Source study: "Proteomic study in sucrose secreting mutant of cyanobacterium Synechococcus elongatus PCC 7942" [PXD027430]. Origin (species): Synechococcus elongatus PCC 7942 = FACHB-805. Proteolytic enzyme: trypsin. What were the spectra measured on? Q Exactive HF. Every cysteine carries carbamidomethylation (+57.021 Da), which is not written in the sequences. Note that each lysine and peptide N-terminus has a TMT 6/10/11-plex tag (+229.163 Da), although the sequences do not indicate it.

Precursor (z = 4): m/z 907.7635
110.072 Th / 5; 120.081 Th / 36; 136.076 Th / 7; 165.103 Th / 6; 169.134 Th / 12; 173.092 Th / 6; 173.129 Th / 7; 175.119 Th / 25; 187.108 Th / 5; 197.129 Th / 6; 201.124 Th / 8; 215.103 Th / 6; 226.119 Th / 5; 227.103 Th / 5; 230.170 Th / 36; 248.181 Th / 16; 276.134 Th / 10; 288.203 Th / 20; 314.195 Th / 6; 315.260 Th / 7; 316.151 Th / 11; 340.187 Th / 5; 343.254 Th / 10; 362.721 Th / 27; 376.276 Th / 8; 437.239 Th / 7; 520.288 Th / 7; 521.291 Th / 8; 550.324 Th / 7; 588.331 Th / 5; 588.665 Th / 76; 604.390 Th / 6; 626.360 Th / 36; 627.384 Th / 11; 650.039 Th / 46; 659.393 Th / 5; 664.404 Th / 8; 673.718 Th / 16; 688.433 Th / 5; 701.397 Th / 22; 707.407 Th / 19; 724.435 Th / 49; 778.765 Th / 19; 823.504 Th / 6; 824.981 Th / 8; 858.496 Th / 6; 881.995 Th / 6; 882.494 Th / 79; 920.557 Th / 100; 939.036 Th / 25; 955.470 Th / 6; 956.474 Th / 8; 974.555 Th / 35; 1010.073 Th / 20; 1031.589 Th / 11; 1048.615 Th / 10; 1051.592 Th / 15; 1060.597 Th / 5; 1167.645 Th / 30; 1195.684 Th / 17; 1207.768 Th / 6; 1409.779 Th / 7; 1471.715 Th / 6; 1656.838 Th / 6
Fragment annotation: y8+ at 920.557, b13++ at 882.494, b13+++ at 588.665, y6+ at 724.435, b15+++ at 650.039, tag ion at 230.170, b14+++ at 626.360, immonium F at 120.081, b15++ at 974.555, b19++ at 1167.645, y6++ at 362.721, b14++ at 939.036, y1+ at 175.119, y2+ at 288.203, b16++ at 1010.073, b19+++ at 778.765, b17+++ at 707.407, y10+ at 1195.684, b16+++ at 673.718, b17-H2O++ at 1051.592, internal-PV-CO at 169.134, y5+ at 627.384, internal-TVD at 316.151, y9-NH3+ at 1031.589, internal-FQ at 276.134, y9+ at 1048.615, b12++ at 824.981, internal-TV at 201.124, internal-TV-CO at 173.129, internal-PPLE at 437.239, b12+++ at 550.324, y12+ at 1409.779, b7+ at 1207.768, b7++ at 604.390, internal-AT at 173.092, y5++ at 314.195, y7+ at 823.504, internal-VD at 215.103, internal-PV at 197.129, internal-VD-CO at 187.108, b17++ at 1060.597, internal-PLE at 340.187, internal-QP at 226.119, b9++ at 688.433
Call: QRPKPAAPASGEDLAATVDVFQPVPPLELR
Probability: 0.99
Alternative assignments: none found
Modifications: only the fixed ones
Calculated monoisotopic mass: 3627.0190 Da
Share of listed intensity explained: 85%
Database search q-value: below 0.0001
Order taken from the database: Q1-A7, P8-A9, S10-E12, P26-E28